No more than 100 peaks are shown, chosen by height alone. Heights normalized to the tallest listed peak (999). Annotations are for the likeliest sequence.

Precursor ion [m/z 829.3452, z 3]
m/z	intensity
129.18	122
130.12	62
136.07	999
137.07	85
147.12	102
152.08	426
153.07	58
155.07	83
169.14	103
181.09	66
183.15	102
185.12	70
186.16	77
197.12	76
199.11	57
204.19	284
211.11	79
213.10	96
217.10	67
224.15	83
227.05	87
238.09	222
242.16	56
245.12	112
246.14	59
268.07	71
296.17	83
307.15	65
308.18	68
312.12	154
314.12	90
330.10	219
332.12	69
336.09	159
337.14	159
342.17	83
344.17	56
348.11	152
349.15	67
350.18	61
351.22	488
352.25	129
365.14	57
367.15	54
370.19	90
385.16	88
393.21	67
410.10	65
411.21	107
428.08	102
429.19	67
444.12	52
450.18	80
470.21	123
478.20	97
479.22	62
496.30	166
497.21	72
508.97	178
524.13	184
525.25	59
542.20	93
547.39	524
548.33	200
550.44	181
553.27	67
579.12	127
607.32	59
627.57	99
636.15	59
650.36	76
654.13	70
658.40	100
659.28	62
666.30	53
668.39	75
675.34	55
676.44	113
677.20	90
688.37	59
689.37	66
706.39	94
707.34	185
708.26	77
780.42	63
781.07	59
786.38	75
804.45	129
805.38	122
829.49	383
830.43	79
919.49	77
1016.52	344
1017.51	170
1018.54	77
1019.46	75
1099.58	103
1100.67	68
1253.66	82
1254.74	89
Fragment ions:
* 129.18 = y1-18
* 147.12 = y1
* 186.16 = y2-18
* 204.19 = y2
* 217.10 = a2
* 227.05 = b2-18
* 245.12 = b2
* 314.12 = b3-18
* 332.12 = b3
* 351.22 = y3
* 352.25 = y3 isotope
* 411.21 = b4-18
* 508.97 = y9(2+)
* 542.20 = b5
* 547.39 = y5
* 548.33 = y5 isotope
* 550.44 = y10-98(2+)
* 627.57 = y12-98(2+) or y11(2+)
* 675.34 = y6
* 676.44 = y12(2+)
* 804.45 = y7
* 919.49 = y8
* 1016.52 = y9
* 1017.51 = y9 isotope
* 1099.58 = y10-98
* 1100.67 = y10-98 isotope
* 1253.66 = y12-98
Potential peptides:
* EDSPLGSPGS[Phospho]QPGT[Phospho]PDEQPVFGK 0.50
* EDSPLGS[Phospho]PGSQPGT[Phospho]PDEQPVFGK 0.45
Protein: Ermin (Ermn, Q5EBJ4)
Position in protein: 221-243
Precursor neutral mass: 2485.014 Da

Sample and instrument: The sample was taken from Mus musculus. The measurements were made on Orbitrap Fusion Lumos. Fragment masses are of low resolution, good to about 0.5 m/z.